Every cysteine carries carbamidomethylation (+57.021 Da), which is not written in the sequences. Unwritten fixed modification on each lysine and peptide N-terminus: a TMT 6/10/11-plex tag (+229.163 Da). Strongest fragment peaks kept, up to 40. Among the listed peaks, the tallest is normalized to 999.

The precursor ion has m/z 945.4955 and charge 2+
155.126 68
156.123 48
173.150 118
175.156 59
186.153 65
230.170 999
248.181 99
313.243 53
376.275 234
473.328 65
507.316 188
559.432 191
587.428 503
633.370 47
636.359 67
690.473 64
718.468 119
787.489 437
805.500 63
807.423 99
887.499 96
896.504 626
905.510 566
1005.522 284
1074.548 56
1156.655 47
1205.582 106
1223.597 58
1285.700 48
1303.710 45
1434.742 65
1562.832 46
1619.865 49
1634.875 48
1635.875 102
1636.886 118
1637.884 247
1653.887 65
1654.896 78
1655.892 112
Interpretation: KMS[Phospho]PTGNEMK
Confidence in the match: 95%
PTMs: phosphorylation on S3; Formula: C69[13C]12H140N16[15N]3O25PS2; Explained intensity: 63%; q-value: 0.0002; Observed mass: 1888.976 Da; Stretches of unproven order: P4-T5, G6-N7
Labelled peaks:
230.170: cleaved tag
376.275: y1
507.316: y2
559.432: a1
587.428: b1
636.359: y3
690.473: a2
718.468: b2
787.489: b3-H3PO4
807.423: y5
896.504: precursor-H3PO4++
1005.522: y7
1074.548: y8-H3PO4
1156.655: b7-H3PO4
1205.582: y9-H3PO4
1285.700: b8-H3PO4

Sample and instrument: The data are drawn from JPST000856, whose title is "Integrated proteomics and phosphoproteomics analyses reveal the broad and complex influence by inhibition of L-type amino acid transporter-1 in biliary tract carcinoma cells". In terms of species, the sample is from Homo sapiens. Conditions of this sample: strain: HuCCT1; material: biliary tract cancer cells; extract: IMAC phosphopeptide enrichment. Enzyme used for proteolysis: trypsin. Instrument | Q Exactive.